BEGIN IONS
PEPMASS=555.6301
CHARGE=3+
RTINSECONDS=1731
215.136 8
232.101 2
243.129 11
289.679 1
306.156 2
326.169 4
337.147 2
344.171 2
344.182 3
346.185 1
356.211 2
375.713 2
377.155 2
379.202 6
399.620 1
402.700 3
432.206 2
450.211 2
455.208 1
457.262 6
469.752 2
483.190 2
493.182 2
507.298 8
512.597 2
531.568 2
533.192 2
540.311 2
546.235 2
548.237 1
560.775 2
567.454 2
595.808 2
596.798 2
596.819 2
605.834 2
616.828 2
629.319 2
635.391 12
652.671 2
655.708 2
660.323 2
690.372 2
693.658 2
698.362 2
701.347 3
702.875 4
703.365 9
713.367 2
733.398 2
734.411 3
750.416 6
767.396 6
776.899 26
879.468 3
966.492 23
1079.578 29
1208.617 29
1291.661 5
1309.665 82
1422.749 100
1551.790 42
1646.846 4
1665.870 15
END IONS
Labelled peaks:
- 379.202: y3 +FGR
- 507.298: y4 +K
- 635.391: y5 +K
- 750.416: y6 +D
- 375.713: y6^2
- 879.468: y7 +E
- 966.492: y8 +S
- 1079.578: y9 +I
- 1208.617: y10 +E
- 1309.665: y11 +T
- 1422.749: y12 +I
- 1551.790: y13 +E
- 243.129: b2 +IE
- 356.211: b3 +I
- 457.262: b4 +T
- 733.398: y6-NH3
- 595.808: y10-H2O^2
- 1291.661: y11-H2O
- 702.875: y12-H2O^2
- 703.365: y12-NH3^2
- 767.396: y13-H2O^2
- 215.136: a2
- 326.169: int(EIT-H2O)
- 344.182: int(EIT)
Best match: IEITEISEDKKFGR (0.50); alternatively IEITELSEDKKFGR (0.50)
The sequence fits with Ile and with Leu.
Measured neutral mass: 1663.868 Da

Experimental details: Protein cleavage by trypsin.